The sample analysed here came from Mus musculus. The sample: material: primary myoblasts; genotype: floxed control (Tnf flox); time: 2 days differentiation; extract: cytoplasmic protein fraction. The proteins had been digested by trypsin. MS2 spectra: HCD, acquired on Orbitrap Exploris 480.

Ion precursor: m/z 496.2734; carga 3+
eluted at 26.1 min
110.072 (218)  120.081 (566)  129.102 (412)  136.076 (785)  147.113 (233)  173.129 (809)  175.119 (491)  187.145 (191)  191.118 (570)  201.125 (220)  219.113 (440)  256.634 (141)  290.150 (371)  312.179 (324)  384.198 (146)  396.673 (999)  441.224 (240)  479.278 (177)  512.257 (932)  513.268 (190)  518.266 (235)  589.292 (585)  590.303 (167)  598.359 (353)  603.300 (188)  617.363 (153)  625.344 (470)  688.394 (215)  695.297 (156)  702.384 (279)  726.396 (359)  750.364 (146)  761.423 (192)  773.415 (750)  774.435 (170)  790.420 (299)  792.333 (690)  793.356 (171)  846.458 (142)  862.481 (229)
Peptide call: KLQEVYTLAEHR 0.99
Error: +3.0 ppm | From protein: Importin-8 (Ipo8, Q7TMY7) | Position in protein: 989-1000 | Order not fixed by the main ion series: K1-V5
Ions assigned:
Imm-H 110.072
Imm-Y 136.076
y1 175.119
y4^2 256.634
y2 312.179
y3 441.224
b8-18^2 479.278
y4 512.257
b5 598.359
y5 625.344
y6 726.396
b6 761.423
b7 862.481